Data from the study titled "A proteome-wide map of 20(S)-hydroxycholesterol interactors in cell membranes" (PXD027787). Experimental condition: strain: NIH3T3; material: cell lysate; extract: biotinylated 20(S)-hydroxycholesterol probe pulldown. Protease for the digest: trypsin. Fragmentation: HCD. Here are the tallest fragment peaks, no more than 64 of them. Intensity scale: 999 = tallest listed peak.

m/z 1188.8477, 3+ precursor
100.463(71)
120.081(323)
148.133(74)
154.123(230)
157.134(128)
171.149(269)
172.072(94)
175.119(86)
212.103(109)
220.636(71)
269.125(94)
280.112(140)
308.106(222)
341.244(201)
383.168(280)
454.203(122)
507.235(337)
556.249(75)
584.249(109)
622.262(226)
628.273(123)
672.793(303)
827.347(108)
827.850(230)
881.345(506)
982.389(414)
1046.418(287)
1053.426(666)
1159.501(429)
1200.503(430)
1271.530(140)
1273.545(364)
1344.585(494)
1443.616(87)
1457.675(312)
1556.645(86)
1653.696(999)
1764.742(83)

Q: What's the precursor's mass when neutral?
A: The calculation (m/z − 1.00728) × 3 returns 3563.521 Da.

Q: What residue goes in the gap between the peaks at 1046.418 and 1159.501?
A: The gap equals 113.083 and corresponds to leucine or isoleucine (L/I), which has a residue mass of 113.084.

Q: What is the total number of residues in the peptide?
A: 32 residues.

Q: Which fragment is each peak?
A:
  1653.696 y16+
  1053.426 y10+
  881.345 y8+
  1344.585 b12+
  1200.503 y11+
  1159.501 b10+
  982.389 y9+
  1273.545 b11+
  507.235 y4+
  120.081 imm. F
  1457.675 b13+
  672.793 b12++
  1046.418 b9+
  383.168 internal PNGN
  622.262 y5+
  308.106 internal C(+57.02)F
  1271.530 y12+
  280.112 internal C(+57.02)F-CO
  628.273 b11-H2O++
  454.203 internal PNGNA
  212.103 internal PN
  827.347 y16++
  172.072 b1+
  269.125 internal PNG
  175.119 y1+
  1556.645 y15+
  1764.742 b15+

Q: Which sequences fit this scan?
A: (+43.01)-QTFTGHESDINAIC(+57.02)FFPNGNAFATGSDDATC(+57.02)R - 90%